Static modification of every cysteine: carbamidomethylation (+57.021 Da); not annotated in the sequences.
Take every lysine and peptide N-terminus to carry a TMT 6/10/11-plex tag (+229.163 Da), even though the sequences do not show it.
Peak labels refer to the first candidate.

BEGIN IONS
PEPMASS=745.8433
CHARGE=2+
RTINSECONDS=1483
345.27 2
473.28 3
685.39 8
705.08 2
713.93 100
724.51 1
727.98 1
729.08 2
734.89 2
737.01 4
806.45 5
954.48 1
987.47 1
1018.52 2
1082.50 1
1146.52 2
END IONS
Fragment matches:
y6	806.45
y8 +PD	1018.52
y9 +Q	1146.52
b1 +D	345.27
b2 +Q	473.28
b4 +PD	685.39
prec-H2O 2+	737.01
First choice: DQPDYAM[+15.9949]YSR
ID confidence: 90%
Modified residues: oxidation on M7
Calculated mass: 1489.6710 Da
Intensity explained: 19%
Bonds covered: 3 of 9
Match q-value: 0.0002
Observed mass: 1489.672 Da

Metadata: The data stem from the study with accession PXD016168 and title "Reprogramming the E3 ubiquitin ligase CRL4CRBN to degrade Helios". The biological source of the sample is Homo sapiens. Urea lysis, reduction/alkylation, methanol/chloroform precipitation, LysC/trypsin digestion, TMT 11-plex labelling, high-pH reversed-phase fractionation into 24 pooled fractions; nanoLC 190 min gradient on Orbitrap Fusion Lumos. Recorded for this sample: run type: fraction series; strain: Jurkat; material: cells; health: T-cell acute lymphoblastic leukemia cell line; time: 4 hours; tmt channels: vehicle (DMSO) x3, ALV1 1 µM, ALV2 1 µM; fraction: 16. Peptides were produced with trypsin as the protease. Fragmentation: CID; instrument: Orbitrap Fusion Lumos. Fragment m/z values are accurate only to about 0.5.